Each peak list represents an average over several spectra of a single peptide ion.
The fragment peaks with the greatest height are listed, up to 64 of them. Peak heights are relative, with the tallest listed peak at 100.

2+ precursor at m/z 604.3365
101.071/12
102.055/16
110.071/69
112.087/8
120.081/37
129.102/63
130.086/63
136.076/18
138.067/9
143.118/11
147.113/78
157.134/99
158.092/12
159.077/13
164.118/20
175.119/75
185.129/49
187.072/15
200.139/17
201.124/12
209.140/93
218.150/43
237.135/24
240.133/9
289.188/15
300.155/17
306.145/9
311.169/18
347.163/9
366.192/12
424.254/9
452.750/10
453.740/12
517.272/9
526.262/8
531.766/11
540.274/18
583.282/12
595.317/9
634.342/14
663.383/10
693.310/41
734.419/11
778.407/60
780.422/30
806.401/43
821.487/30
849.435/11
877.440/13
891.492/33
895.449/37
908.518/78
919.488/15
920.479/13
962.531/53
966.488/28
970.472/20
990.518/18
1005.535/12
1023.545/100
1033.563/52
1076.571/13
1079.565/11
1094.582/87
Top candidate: LADSGLNIIAAK, carrying a sodium ion in place of a proton (+21.982 Da) at an undetermined site
Confidence: 99%
From protein: Succinate--CoA ligase [ADP-forming] subunit beta (sucC, P0A836)
Protein positions: 361-372
Species: Escherichia coli
Interpreted peaks: 240.133 -> y2, 311.169 -> y3, 424.254 -> y4, 821.487 -> y8, 908.518 -> y9, 1023.545 -> y10, 1094.582 -> y11, 185.129 -> b2, 300.155 -> b3, 891.492 -> y9-NH3, 1005.535 -> y10-H2O, 1076.571 -> y11-H2O, 157.134 -> a2

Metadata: Origin (species): Escherichia coli. Method used for fragmentation: HCD.